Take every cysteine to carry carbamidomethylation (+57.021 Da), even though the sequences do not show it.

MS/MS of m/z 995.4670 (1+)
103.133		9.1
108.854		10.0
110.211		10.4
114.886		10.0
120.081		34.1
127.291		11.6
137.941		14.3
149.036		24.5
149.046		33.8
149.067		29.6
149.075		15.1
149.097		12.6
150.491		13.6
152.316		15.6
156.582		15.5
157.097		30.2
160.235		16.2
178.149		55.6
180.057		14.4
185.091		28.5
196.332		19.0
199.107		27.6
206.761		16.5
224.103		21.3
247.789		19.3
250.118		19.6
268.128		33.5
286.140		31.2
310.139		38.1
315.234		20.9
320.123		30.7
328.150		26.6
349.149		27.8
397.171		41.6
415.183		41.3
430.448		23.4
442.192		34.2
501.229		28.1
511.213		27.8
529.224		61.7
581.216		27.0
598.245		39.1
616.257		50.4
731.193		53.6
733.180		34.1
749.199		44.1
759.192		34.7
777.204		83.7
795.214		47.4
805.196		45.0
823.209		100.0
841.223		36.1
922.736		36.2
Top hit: SPTENSFTL
Probability correct: 98%
Modifications: none
Molecular formula: C43H66N10O17
Mass error: -1.0 ppm
Bond coverage: 5 of 8
Protein match: Ribonucleoside-diphosphate reductase subunit M2 (RRM2, P31350)
Organism: Homo sapiens
Precursor neutral mass: 994.460 Da
Stretches of unproven order: S1-P2, F7-L9
Identified fragments: 185.091 = b2 | 286.140 = b3 | 415.183 = b4 | 529.224 = b5 | 616.257 = b6 | 397.171 = b4-H2O | 511.213 = b5-H2O | 598.245 = b6-H2O | 157.097 = a2 | 501.229 = a5 | 310.139 = int PTE-H2O | 328.150 = int PTE | 349.149 = int NSF | 442.192 = int PTEN | 120.081 = Imm-F

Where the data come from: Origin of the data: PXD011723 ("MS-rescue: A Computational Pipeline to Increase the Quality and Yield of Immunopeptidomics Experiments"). The biological material was derived from Homo sapiens. No protease step here; the peptides were measured undigested. What were the spectra measured on? Orbitrap Fusion Lumos.